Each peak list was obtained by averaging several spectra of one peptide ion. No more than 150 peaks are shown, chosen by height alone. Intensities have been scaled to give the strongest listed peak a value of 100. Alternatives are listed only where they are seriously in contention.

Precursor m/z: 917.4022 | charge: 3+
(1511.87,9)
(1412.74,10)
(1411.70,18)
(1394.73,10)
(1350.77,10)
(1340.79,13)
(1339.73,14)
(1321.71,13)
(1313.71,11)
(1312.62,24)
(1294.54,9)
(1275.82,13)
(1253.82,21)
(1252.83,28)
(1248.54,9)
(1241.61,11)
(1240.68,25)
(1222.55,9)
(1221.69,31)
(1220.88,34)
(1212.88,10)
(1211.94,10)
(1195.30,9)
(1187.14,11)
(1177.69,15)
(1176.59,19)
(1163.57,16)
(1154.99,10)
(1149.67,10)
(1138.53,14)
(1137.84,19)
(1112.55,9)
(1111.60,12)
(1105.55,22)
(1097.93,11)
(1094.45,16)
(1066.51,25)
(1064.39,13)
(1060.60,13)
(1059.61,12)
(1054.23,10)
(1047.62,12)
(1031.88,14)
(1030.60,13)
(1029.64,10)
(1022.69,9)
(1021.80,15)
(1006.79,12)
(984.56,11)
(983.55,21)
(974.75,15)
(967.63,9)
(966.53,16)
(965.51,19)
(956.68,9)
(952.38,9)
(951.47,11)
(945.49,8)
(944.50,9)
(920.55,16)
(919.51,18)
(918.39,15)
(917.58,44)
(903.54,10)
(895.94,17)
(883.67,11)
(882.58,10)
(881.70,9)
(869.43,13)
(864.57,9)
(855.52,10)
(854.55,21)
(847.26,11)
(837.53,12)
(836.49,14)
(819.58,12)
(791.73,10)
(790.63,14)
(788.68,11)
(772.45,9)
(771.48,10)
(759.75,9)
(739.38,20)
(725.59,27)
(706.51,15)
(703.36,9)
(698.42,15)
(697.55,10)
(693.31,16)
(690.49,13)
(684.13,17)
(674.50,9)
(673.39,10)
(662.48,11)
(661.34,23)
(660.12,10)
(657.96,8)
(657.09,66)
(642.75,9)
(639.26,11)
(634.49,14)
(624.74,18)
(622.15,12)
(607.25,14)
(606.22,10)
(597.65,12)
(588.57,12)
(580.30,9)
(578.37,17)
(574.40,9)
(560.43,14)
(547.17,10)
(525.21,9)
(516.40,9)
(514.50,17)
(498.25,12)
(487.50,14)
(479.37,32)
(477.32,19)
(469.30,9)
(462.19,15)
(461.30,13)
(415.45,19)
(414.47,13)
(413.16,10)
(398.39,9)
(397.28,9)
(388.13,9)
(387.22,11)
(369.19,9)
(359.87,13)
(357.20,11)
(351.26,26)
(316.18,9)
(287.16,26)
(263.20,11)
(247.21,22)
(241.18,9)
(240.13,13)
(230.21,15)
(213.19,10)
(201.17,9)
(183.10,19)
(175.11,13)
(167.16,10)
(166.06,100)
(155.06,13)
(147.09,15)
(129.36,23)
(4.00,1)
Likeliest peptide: VM(ox)DDFDTSRNDVVEQEEFVQGM(ox)K - 0.99
Intensity explained: 28%
Backbone bonds with an ion: 15 of 22
Stretches of unproven order: V1-M2, T7-D11, G21-K23
Peak identities:
b(2)	247.21
y(3)	351.26
y(4)-H2O	461.30
b(4)	477.32
y(4)	479.37
y(5)-H2O	560.43
y(5)	578.37
b(11)++	657.09
b(12)++	706.51
y(6)	725.59
b(6)	739.38
y(7)-H2O	836.49
y(7)	854.55
y(7) M+1	855.52
y(8)-H2O	965.51
y(8)	983.55
y(8) M+1	984.56
y(17)++	1006.79
y(18)++	1064.39
b(9)-NH3	1066.51
y(9)	1111.60
y(9) M+1	1112.55
y(19)++	1137.84
y(20)++	1195.30
y(10)	1240.68
y(10) M+1	1241.61
y(21)++	1252.83
b(11)	1312.62
b(11) M+1	1313.71
y(11)	1339.73
y(11) M+1	1340.79
b(12)	1411.70
b(12) M+1	1412.74

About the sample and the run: Taxon: Zea mays. Fragmentation mode: HCD. Low-resolution MS/MS; allow 0.5 m/z on fragment masses.